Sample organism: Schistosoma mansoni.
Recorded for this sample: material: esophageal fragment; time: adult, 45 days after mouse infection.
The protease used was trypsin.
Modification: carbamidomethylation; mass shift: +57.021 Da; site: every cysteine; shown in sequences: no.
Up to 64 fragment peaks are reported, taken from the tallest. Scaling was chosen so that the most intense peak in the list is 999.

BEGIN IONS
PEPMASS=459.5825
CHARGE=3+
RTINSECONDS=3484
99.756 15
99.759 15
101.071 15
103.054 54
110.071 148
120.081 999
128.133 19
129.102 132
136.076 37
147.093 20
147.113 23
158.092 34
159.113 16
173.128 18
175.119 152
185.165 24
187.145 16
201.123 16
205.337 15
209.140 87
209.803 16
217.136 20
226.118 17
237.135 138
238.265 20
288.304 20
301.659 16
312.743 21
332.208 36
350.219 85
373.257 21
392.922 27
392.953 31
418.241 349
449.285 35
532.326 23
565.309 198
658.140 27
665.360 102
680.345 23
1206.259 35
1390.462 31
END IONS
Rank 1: HVLVTDFFGSVR (confidence 99%)
Modified residues: none
Calculated mass: 1375.7248 Da
Mass error: +0.6 ppm
Intensity explained: 77%
Bonds covered: 7 of 11
Residues whose order the peaks leave open: H1-V2, T5-D6, G9-V11
Matched peaks: 120.081 = F immonium; 418.241 = y4; 565.309 = y5; 175.119 = y1; 110.071 = H immonium; 237.135 = b2; 665.360 = b6; 209.140 = a2; 350.219 = b3; 332.208 = b3-H2O; 449.285 = b4; 158.092 = y1-NH3; 532.326 = b5-H2O; 173.128 = internal VT-CO; 201.123 = internal VT